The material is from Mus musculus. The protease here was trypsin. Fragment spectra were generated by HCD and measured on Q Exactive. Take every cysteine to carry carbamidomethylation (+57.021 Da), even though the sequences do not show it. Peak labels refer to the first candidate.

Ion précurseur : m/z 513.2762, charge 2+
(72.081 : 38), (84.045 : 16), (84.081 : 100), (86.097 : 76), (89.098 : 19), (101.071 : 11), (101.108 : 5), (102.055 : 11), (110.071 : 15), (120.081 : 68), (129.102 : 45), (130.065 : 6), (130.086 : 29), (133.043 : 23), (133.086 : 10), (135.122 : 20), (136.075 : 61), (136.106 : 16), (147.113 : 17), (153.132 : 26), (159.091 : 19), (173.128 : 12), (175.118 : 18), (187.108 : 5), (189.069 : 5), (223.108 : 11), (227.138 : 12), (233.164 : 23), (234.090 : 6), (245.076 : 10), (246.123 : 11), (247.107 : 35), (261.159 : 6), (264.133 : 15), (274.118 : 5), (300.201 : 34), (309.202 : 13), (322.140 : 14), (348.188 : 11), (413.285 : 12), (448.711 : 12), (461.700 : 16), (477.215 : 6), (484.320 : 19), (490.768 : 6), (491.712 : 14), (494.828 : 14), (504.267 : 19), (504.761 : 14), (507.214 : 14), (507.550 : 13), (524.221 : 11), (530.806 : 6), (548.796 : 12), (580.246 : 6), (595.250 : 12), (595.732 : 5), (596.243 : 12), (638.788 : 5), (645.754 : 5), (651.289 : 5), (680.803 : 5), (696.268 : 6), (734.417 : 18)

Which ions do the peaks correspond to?
84.045 = Imm-Q-17, 86.097 = Imm-L/I, 101.071 = a1, 120.081 = Imm-F, 135.122 = y1-18, 136.075 = Imm-Y, 136.106 = y1-17, 153.132 = y1, 264.133 = a2, 274.118 = b2-18, 300.201 = y2, 322.140 = internal SYA, 348.188 = internal YAL, 413.285 = y3, 484.320 = y4, 504.267 = prec-18^2, 504.761 = prec-17^2, 595.250 = b5-18, 734.417 = y6

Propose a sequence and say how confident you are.
QYSYALFK[+6.0201] (almost certain, 99%)

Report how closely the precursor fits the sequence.
The calculated m/z is 513.2735, so the error is +5.2 ppm.

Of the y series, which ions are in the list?
y1, y2, y3, y4 and y6.

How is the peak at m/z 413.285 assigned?
You are looking at y3 at m/z 413.285, which corresponds to the last 3 residues (LFK), charge 1+.